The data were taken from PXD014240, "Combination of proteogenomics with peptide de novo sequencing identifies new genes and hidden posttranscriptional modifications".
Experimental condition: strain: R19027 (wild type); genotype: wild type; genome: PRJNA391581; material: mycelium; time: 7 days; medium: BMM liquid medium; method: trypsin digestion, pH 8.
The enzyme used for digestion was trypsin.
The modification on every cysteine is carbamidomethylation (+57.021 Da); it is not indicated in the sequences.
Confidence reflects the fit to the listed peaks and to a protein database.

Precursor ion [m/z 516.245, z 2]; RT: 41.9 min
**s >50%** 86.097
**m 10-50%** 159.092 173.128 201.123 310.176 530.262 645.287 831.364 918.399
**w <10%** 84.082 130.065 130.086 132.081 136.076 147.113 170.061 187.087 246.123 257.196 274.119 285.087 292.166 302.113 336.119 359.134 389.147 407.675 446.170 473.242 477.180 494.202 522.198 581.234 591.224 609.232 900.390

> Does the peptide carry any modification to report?
No, none to report.

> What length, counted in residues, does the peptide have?
Residues: 8.

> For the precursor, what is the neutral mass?
In daltons, 1030.475, from (m/z − 1.00728) × 2.

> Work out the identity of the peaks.
147.11 (y1); 310.18 (y2); 473.24 (y3); 530.26 (y4); 645.29 (y5); 831.36 (y6); 918.40 (y7); 201.12 (b2); 130.09 (y1-NH3); 292.17 (y2-H2O); 407.68 (y6-NH3²⁺); 900.39 (y7-H2O); 173.13 (a2); 246.12 (int SW-CO); 274.12 (int SW); 302.11 (int WD); 336.12 (int DGY); 359.13 (int WDG); 389.15 (int SWD); 446.17 (int SWDG); 522.20 (int WDGY); 84.08 (immonium K-NH3); 86.10 (immonium L/I); 136.08 (immonium Y); 159.09 (immonium W)

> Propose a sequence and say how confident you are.
#1 ISWDGYYK	0.99

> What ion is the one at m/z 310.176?
The ion observed at m/z 310.176 is y2. It represents the last 2 residues (YK), charge 1+.

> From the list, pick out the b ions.
b2.

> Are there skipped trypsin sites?
Zero missed sites.